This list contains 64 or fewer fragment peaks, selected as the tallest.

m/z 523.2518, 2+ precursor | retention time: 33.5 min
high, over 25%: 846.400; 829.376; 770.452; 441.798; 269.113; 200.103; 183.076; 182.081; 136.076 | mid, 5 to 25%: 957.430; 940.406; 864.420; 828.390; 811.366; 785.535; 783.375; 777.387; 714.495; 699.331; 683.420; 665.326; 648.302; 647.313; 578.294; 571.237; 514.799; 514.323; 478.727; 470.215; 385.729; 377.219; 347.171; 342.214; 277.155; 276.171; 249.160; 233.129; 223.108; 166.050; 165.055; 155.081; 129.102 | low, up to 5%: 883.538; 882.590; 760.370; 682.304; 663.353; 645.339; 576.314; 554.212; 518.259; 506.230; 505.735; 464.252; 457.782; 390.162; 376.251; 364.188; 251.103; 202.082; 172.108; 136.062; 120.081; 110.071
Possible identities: {"AQFKTSNSY": "99%"}
Modifications: none
Theoretical neutral mass: 1044.4876 Da
Error: +1.4 ppm
Explained intensity: 61%
Bonds covered: 7 of 8
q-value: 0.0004
Source protein: FERM domain-containing protein 4A (FRMD4A, Q9P2Q2)
Position in protein: 865-873
Species: Homo sapiens
Measured neutral mass: 1044.489 Da
Residues whose order the peaks leave open: A1-Q2
Peak annotations: 182.081 (y1); 269.113 (y2); 571.237 (y5); 699.331 (y6); 846.400 (y7); 200.103 (b2); 347.171 (b3); 576.314 (b5); 663.353 (b6); 777.387 (b7); 864.420 (b8); 251.103 (y2-H2O); 554.212 (y5-NH3); 682.304 (y6-NH3); 828.390 (y7-H2O); 829.376 (y7-NH3); 957.430 (y8-NH3); 478.727 (y8-H2O++); 183.076 (b2-NH3); 645.339 (b6-H2O); 760.370 (b7-NH3); 172.108 (a2); 202.082 (int. SN); 276.171 (int. FK); 377.219 (int. FKT); 390.162 (int. TSNS); 464.252 (int. FKTS); 120.081 (imm F); 136.076 (imm Y)

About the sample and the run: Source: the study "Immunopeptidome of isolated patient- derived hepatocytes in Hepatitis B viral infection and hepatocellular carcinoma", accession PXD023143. Species: Homo sapiens. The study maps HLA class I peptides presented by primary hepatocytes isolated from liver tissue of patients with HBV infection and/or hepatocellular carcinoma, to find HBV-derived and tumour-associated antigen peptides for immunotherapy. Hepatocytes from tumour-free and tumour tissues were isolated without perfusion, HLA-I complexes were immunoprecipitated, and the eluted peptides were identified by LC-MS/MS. Experimental condition: extract: HLA-I bound peptides (immunoprecipitation). The experiment did not involve protease digestion of the sample. Measured on Orbitrap Fusion Lumos (HCD).